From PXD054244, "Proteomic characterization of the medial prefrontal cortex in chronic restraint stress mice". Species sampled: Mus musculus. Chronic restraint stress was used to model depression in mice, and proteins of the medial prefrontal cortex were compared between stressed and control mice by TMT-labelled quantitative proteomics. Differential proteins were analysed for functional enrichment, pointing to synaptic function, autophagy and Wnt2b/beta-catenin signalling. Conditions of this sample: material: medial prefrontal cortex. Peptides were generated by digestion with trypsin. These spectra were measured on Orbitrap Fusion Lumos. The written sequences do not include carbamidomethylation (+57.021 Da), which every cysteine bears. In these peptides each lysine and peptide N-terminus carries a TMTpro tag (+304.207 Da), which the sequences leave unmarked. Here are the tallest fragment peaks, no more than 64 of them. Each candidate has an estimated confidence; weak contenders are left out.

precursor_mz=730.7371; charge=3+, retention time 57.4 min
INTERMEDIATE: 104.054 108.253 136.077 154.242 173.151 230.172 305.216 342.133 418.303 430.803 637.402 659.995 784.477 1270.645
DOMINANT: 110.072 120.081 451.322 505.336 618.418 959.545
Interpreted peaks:
H immonium 110.072
F immonium 120.081
Y immonium 136.077
tag ion 305.216
int(PED) 342.133
b1 418.303
y1 451.322
b2 505.336
b3 618.418
y2 637.402
y3 784.477
b6 959.545
Interpretation: LSLPEDFYHFWK (confidence 0.99)
Formula: C95[13C]14H154N18[15N]4O25
Monoisotopic mass: 2189.1807 Da
Precursor error: +4.0 ppm
Bond coverage: 7 of 11
From protein: Histone PARylation factor 1 (Hpf1, Q8CFE2)
Order not shown by the fragments: P4-D6, F7-H9